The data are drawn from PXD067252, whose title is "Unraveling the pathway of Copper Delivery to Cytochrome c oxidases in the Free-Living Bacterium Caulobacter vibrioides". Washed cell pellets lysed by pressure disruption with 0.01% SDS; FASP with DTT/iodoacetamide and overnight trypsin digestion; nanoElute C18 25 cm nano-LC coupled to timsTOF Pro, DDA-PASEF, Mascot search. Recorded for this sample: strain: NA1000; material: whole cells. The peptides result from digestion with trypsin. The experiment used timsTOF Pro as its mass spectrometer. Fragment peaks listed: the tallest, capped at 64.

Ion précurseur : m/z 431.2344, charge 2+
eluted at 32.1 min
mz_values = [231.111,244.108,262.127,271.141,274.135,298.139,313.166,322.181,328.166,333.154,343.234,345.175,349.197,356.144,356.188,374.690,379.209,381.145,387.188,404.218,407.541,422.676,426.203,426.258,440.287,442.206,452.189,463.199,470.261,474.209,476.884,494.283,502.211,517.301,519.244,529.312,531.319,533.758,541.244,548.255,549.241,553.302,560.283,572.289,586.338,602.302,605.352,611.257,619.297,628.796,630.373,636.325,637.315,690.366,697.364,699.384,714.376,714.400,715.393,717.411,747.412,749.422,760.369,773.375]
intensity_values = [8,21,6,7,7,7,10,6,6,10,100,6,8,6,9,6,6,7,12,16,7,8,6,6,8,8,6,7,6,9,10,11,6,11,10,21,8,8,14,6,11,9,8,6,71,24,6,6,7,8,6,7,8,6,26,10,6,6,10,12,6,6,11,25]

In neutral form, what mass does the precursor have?
A neutral mass of 860.454 Da follows from (m/z − 1.00728) × 2.

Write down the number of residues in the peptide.
It contains 7 residues.

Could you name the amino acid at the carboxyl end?
Lysine, K.

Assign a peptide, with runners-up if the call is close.
FQGWPVK (confidence 0.98)

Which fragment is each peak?
343.23  y3
586.34  y5
697.36  y6-NH3
529.31  y4
519.24  b4
333.15  b3
714.40  y6
502.21  b4-NH3

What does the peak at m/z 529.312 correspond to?
The peak at m/z 529.312 comes from y4, that is, the last 4 residues (WPVK), charge 1+.